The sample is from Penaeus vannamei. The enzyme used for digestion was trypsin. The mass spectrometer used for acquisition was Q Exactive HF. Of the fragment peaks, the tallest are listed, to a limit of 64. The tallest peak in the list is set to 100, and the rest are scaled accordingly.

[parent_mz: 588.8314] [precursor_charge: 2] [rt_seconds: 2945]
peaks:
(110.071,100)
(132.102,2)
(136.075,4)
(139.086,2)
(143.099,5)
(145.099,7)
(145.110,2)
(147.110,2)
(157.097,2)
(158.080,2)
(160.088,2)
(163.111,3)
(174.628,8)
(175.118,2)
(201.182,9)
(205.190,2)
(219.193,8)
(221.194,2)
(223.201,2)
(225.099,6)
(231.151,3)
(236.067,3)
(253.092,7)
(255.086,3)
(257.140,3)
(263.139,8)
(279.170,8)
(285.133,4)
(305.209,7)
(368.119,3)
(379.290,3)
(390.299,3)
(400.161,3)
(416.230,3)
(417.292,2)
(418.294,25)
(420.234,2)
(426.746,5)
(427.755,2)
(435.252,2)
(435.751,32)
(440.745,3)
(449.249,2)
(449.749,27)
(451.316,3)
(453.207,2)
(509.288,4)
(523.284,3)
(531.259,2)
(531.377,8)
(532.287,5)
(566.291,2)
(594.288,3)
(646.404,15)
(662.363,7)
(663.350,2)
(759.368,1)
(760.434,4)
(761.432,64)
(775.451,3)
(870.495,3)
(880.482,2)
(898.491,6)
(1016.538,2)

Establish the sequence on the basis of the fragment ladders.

Precursor neutral mass is 1175.648 Da (m/z 588.8314, charge state 2+).

The y series is read from the C-terminus and starts from water plus a proton (19.018):
y1 132.102: +113.084 = L/I
y2 279.170: +147.068 = F
y3 416.230: +137.060 = H
y4 531.259: +115.029 = D
y6 759.368: +228.109 = perhaps D + L/I, or E + V, or M + P (order unknown)
Step from the last y ion to MH+: 417.29 = L/I with the terminal +304.21

For the b series, read from the N-terminus and start from a proton (1.007):
b1 418.294: +417.287 = L/I with the terminal +304.21
b2 531.377: +113.083 = L/I
b3 646.404: +115.027 = D
b4 761.432: +115.028 = D
b5 898.491: +137.059 = H
Gap from the last b ion to MH+ - H2O: 260.15 = perhaps F + L/I (order unknown)

This spectrum was matched to [iTRAQ8plex]-LIDDHFL, which has a computed mass of 1175.649 Da. The steps do not tell L from I, so the letters chosen there are not shown by the ladders.

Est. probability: 0.98
Peak labels: 132.102 y1, 279.170 y2, 416.230 y3, 531.259 y4, 759.368 y6, 418.294 b1, 531.377 b2, 646.404 b3, 761.432 b4, 898.491 b5, 449.749 b5²⁺, 523.284 b6²⁺, 880.482 b5-H2O, 440.745 b5-H2O²⁺, 390.299 a1, 870.495 a5, 225.099 int(DH-CO), 253.092 int(DH), 257.140 int(HF-CO), 285.133 int(HF), 368.119 int(DDH), 400.161 int(DHF), 110.071 imm. H, 305.209 cleaved tag